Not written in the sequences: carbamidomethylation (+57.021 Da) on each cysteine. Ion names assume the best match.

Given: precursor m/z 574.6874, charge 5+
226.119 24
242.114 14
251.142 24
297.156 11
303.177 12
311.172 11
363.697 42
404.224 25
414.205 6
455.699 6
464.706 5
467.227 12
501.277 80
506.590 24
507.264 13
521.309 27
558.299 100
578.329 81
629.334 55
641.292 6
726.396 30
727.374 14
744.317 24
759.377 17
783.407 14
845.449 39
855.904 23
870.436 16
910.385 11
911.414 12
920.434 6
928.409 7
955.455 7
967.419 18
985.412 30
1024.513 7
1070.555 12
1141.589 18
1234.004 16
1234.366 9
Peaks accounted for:
ion	m/z
internal GPA	226.119
internal GAP[Oxidation]	242.114
y5++	251.142
internal PAGA	297.156
y3	303.177
b4-H2O	311.172
y8++	363.697
y4	404.224
internal P[Oxidation]GPAGA	467.227
y5	501.277
b6-H2O	521.309
y6	558.299
b7-H2O	578.329
y7	629.334
y9	783.407
b10-H2O	845.449
y19++	855.904
y10	870.436
y21-NH3++	911.414
y22++	955.455
y12	1024.513
b13-H2O	1070.555
b14-H2O	1141.589
Proposed peptide: GLTGPIGPP[Oxidation]GPAGAP[Oxidation]GDKGESGPSGPAGPTGAR
Assignment confidence: 0.35
Observed mass: 2868.401 Da

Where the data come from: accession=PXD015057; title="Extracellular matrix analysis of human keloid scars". Biological source: Homo sapiens. The sample: material: dermis (de-epithelialized skin); extract: 4 M guanidine hydrochloride (integral ECM fraction). Peptides were produced with trypsin as the protease. Instrument: Q Exactive.